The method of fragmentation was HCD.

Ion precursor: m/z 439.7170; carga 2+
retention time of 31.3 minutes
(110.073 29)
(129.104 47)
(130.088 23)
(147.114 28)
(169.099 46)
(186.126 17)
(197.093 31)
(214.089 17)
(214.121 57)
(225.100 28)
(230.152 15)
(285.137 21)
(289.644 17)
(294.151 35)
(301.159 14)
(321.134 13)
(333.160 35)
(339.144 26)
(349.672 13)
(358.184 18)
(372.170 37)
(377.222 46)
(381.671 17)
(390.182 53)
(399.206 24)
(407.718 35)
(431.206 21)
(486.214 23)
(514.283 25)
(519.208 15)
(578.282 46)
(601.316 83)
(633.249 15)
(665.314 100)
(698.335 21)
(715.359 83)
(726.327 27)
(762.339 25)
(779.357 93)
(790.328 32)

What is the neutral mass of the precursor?
It comes to 877.419 Da, via (m/z − 1.00728) × 2.

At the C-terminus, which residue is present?
K, that is, lysine.

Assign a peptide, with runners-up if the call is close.
VNSHFM(ox)K
Confidence in the match: 0.99
Other contenders: none

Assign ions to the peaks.
y1 147.114 | y2 294.151 | y4 578.282 | y4²⁺ 289.644 | y5 665.314 | y5²⁺ 333.160 | y6 779.357 | y6²⁺ 390.182 | b2 214.121 | y1-H2O 129.104 | y1-NH3 130.088 | y2-CH4SO 230.152 | y3-CH4SO 377.222 | y4-CH4SO 514.283 | y5-CH4SO 601.316 | y5-CH4SO²⁺ 301.159 | y6-CH4SO 715.359 | y6-CH4SO²⁺ 358.184 | y6-NH3²⁺ 381.671 | b2-NH3 197.093 | a2 186.126 | precursor-CH4SO²⁺ 407.718 | precursor-NH3²⁺ 431.206 | int(SH) 225.100 | int(HF) 285.137 | int(NSH-H2O) 321.134 | int(NSH) 339.144 | int(SHF) 372.170 | int(NSHF) 486.214 | int(SHFM(ox)) 519.208 | Imm-H 110.073